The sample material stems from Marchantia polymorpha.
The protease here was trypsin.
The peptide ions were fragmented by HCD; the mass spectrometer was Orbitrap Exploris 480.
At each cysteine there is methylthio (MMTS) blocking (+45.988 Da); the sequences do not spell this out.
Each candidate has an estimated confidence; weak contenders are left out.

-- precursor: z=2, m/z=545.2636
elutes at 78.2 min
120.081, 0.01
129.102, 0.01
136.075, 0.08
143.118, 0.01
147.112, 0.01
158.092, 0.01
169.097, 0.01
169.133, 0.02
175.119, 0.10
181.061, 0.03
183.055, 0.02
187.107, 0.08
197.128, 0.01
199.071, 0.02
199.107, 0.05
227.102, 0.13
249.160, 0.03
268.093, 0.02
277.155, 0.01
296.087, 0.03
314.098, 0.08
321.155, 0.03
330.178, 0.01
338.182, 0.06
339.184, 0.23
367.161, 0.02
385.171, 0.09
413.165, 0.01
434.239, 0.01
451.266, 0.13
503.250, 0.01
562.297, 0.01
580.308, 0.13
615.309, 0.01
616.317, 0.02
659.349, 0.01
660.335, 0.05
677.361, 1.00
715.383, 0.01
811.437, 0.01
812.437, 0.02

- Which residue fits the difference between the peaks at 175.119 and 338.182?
  Gap 163.063: tyrosine (Y), residue mass 163.063.

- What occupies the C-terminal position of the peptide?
  Arginine, R.

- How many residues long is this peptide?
  Residues: 9.

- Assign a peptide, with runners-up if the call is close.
  [-17.0265]-QSDVPEIYR
Probability: 99%

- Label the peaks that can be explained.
  136.075: Imm-Y
158.092: y1-NH3
169.133: int. VP-CO
175.119: y1
181.061: b2-H2O
197.128: int. VP
199.071: b2
199.107: int. PE-CO
227.102: int. PE
249.160: int. IY-CO
277.155: int. IY
296.087: b3-H2O
314.098: b3
321.155: y2-NH3
330.178: y5-H2O^2
338.182: y2
339.184: y5^2
385.171: a4
413.165: b4
434.239: y3-NH3
451.266: y3
503.250: int. PEIY
562.297: y4-H2O
580.308: y4
659.349: y5-H2O
660.335: y5-NH3
677.361: y5

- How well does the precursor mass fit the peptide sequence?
  We calculate m/z 545.2642, so the error is -1.1 ppm.